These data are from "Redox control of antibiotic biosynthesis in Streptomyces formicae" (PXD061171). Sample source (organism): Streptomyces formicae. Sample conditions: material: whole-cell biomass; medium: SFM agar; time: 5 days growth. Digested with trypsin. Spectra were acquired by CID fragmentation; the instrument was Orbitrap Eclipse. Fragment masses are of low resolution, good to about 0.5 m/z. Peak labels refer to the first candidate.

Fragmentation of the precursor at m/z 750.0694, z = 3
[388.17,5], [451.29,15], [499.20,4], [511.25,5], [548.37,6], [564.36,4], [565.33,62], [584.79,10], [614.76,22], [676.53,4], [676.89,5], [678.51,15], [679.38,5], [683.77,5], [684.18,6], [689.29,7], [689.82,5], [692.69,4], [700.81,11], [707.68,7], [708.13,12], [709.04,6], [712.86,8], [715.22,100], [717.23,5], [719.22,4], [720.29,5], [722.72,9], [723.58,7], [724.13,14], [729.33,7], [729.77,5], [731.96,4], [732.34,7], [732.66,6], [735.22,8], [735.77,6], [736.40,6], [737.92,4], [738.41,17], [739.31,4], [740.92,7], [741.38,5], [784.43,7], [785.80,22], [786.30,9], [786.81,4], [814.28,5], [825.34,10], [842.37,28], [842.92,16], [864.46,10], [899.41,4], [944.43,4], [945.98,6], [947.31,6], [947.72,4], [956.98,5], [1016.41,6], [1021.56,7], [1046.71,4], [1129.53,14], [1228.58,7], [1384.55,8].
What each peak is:
* 565.33 = y2
* 842.37 = b12^2
* 785.80 = b11^2
* 614.76 = y7^2
* 738.41 = b4
* 678.51 = y3
* 451.29 = y1
* 584.79 = b8^2
* 825.34 = b5
* 864.46 = y4
* 1384.55 = b10
* 1021.56 = b7
* 548.37 = y2-NH3
* 720.29 = b4-H2O
* 679.38 = y3+i
* 511.25 = b7^2
* 739.31 = b4+i
* 899.41 = b13^2
Putative peptide: (tmtpro)-GM(ox)TQSPVFSEWINK(tmtpro) (prob. 99%)
Modifications: a TMTpro tag on the N-terminus, oxidation on M2 and a TMTpro tag on K14; Precursor error: +0.4 ppm; Explained intensity: 39%; Bonds covered: 8 of 13; Protein match: Phage tail protein (KY5_5460c, A0A291QFY7); Position in protein: 69-82; Taxon: Streptomyces formicae; Neutral mass: 2247.186 Da; Order not shown by the fragments: G1-Q4, P6-V7, S9-E10